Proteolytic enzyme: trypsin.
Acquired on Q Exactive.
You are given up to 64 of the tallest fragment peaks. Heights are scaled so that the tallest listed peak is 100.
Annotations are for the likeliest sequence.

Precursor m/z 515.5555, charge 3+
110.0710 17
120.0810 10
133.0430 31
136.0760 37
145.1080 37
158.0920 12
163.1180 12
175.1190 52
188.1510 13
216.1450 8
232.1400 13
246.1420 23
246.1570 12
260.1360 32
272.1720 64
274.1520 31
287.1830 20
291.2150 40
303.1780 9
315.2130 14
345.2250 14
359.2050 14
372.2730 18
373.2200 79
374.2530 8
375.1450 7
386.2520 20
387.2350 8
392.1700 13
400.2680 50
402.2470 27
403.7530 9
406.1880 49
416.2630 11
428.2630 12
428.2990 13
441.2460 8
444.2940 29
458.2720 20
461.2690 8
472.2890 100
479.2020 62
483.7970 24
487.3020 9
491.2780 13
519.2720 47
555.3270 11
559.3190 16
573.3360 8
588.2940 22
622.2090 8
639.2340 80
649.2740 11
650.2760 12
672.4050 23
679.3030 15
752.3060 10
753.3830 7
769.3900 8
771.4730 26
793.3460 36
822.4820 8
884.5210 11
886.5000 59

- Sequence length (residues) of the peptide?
  Length: 11 residues.

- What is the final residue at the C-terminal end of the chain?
  R, arginine.

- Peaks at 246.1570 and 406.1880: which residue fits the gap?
  The gap is 160.0310, which matches cysteine (C) with carbamidomethylation, residue mass 160.0306.

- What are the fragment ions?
  175.1190 (y1 +R) | 232.1400 (y2 +G) | 392.1700 (y3 +C[Carbamidomethyl]) | 479.2020 (y4 +S) | 639.2340 (y5 +C[Carbamidomethyl]) | 246.1570 (b1 +[iTRAQ4plex]-T) | 406.1880 (b2 +C[Carbamidomethyl]) | 519.2720 (b3 +I) | 679.3030 (b4 +C[Carbamidomethyl]) | 793.3460 (b5 +N) | 158.0920 (y1-NH3) | 375.1450 (y3-NH3) | 622.2090 (y5-NH3) | 491.2780 (a3) | 133.0430 (immonium C(cam)) | 145.1080 (cleaved tag)

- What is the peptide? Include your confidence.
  {"[iTRAQ4plex]-TC[Carbamidomethyl]IC[Carbamidomethyl]NLC[Carbamidomethyl]SC[Carbamidomethyl]GR": "99%"}

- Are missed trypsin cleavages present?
  Zero.

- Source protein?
  Stabilizer of axonemal microtubules 1 (Saxo1, B1AXP3), residues 5 to 15.

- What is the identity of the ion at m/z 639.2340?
  The signal at m/z 639.2340 corresponds to y5, namely the last 5 residues (CSCGR), charge 1+.

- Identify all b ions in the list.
  b1, b2, b3, b4 and b5.